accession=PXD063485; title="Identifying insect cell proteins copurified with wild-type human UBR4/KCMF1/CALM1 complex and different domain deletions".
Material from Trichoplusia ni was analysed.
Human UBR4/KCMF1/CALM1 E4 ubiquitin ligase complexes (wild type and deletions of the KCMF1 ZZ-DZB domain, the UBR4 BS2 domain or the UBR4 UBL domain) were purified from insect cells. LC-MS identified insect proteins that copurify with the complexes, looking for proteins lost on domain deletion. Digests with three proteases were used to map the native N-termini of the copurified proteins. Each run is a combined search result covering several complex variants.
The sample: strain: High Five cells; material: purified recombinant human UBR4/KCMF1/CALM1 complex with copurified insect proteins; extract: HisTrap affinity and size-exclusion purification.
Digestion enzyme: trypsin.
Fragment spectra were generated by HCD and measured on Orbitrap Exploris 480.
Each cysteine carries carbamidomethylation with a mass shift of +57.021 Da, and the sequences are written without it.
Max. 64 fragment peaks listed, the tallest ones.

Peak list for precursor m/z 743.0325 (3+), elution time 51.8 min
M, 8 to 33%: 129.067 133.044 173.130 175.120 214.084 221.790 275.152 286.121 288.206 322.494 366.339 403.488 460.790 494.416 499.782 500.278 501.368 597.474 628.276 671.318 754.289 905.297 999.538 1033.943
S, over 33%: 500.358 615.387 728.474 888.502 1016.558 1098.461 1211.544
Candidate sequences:
1. GSSLCHPTEEIQCIDVILR | probable
Modified residues: only the fixed ones; Molecular formula: C93H155N27O32S2; Calculated mass: 2226.0773 Da; Share of listed intensity explained: 68%; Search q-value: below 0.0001; Protein: Protein argonaute-2-like (LOC113497680, A0A7E5VYF7); Residues: 386-404; Stretches of unproven order: G1-E10, V16-I17
Ions assigned:
- 133.04: Imm-C(cam)
- 175.12: y1
- 214.08: b3-H2O
- 288.21: y2
- 499.78: y8-H2O++
- 500.36: y4
- 615.39: y5
- 728.47: y6
- 888.50: y7
- 999.54: y8-NH3
- 1016.56: y8
- 1098.46: b10
- 1211.54: b11